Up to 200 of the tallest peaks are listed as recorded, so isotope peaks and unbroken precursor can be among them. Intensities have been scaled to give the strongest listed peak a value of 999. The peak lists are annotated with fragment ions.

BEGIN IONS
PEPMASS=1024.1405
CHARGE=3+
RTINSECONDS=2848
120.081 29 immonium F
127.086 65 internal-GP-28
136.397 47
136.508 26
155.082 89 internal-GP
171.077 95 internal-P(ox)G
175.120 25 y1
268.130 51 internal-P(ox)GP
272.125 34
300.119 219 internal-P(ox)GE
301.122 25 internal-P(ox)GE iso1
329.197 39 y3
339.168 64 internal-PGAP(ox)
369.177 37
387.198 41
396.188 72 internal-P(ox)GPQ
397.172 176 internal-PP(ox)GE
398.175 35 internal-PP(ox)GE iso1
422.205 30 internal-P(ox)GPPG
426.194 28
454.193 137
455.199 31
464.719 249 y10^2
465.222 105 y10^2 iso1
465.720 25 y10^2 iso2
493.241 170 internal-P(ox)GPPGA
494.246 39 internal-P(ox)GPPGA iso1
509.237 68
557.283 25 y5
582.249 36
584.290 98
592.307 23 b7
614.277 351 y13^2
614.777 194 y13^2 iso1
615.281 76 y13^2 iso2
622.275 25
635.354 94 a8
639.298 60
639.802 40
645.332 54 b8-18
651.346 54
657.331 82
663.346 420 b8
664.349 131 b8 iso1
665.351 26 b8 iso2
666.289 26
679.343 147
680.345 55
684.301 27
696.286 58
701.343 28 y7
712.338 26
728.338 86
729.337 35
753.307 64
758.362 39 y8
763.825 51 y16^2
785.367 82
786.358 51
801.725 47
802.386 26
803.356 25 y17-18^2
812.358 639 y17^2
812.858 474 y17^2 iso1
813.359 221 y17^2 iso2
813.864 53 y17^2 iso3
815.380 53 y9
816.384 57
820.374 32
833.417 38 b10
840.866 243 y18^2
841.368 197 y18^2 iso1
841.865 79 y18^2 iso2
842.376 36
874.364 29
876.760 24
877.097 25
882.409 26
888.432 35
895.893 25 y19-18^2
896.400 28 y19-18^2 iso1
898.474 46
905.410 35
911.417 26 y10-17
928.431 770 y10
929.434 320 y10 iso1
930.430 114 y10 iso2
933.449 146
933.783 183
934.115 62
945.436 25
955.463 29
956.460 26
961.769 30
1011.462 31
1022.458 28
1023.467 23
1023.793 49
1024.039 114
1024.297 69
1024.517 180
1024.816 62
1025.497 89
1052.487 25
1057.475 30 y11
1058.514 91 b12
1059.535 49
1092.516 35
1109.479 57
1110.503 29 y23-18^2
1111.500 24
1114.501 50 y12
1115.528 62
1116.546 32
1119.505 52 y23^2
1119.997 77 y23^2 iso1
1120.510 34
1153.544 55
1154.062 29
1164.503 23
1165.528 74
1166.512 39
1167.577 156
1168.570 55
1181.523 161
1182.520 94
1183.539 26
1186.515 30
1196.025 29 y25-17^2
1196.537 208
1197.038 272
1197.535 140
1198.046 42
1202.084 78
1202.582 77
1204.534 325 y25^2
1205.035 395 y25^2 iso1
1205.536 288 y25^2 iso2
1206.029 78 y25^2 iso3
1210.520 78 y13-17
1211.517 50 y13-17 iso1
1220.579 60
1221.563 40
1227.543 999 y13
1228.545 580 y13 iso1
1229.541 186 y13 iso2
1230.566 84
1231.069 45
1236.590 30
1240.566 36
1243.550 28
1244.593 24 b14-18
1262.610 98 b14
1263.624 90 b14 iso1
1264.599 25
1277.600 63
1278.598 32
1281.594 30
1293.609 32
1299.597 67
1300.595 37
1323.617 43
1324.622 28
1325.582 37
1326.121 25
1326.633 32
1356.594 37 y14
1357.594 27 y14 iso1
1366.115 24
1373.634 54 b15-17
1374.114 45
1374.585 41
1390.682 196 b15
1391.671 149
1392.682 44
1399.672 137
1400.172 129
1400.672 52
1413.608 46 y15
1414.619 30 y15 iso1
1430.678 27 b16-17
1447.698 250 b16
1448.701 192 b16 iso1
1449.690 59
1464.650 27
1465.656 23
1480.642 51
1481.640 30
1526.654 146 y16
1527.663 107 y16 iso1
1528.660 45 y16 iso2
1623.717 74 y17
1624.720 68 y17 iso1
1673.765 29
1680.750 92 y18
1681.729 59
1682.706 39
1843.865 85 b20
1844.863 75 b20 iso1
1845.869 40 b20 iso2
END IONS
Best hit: GLP(ox)GPPGAP(ox)GPQGFQGPP(ox)GEP(ox)GEP(ox)GGSGPMGPR
Assignment confidence: 0.35
Other contenders: GLPGPP(ox)GAP(ox)GPQGFQGPP(ox)GEP(ox)GEP(ox)GGSGPMGPR, 0.35; anything else, 0.30
The fragments leave the site open.
Neutral mass: 3069.400 Da

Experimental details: The sample material stems from Mus musculus. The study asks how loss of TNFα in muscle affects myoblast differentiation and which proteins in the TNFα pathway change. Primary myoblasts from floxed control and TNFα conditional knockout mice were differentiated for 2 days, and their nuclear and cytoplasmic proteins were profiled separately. Digestion of the proteins employed trypsin. Instrument and fragmentation method: Orbitrap Exploris 480, HCD.